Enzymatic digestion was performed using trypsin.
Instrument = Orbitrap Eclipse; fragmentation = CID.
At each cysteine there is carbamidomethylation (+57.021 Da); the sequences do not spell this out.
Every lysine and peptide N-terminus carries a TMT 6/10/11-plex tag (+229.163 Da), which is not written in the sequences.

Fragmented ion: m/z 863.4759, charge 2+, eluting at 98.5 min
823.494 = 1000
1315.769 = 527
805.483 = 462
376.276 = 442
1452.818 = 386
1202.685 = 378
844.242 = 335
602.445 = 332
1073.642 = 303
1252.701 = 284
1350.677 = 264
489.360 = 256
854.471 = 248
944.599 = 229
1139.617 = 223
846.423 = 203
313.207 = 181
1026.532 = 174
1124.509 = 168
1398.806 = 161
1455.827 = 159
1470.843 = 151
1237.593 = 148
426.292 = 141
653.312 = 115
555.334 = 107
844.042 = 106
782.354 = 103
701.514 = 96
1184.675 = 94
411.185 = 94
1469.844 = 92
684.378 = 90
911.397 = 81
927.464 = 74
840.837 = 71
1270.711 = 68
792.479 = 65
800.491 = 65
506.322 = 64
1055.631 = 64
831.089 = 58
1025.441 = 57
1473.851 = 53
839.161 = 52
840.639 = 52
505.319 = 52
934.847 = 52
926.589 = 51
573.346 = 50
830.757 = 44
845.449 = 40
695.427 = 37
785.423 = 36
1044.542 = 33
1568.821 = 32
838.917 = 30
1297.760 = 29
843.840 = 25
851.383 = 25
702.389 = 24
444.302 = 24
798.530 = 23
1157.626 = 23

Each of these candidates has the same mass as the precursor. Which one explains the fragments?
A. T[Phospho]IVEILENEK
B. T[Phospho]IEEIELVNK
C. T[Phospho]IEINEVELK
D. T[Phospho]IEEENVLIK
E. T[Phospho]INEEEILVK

Final answer: D, T[Phospho]IEEENVLIK.

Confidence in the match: 99%
Peak annotations: [(376.276, "y1"), (411.185, "b1"), (426.292, "b2-H3PO4"), (489.360, "y2"), (555.334, "b3-H3PO4"), (602.445, "y3"), (653.312, "b3"), (684.378, "b4-H3PO4"), (701.514, "y4"), (782.354, "b4"), (798.530, "y5-NH3"), (854.471, "p-H2O 2+"), (911.397, "b5"), (926.589, "y6-H2O"), (927.464, "b6-H3PO4"), (944.599, "y6"), (1025.441, "b6"), (1026.532, "b7-H3PO4"), (1055.631, "y7-H2O"), (1073.642, "y7"), (1124.509, "b7"), (1139.617, "b8-H3PO4"), (1184.675, "y8-H2O"), (1202.685, "y8"), (1237.593, "b8"), (1252.701, "b9-H3PO4"), (1297.760, "y9-H2O"), (1315.769, "y9"), (1350.677, "b9")]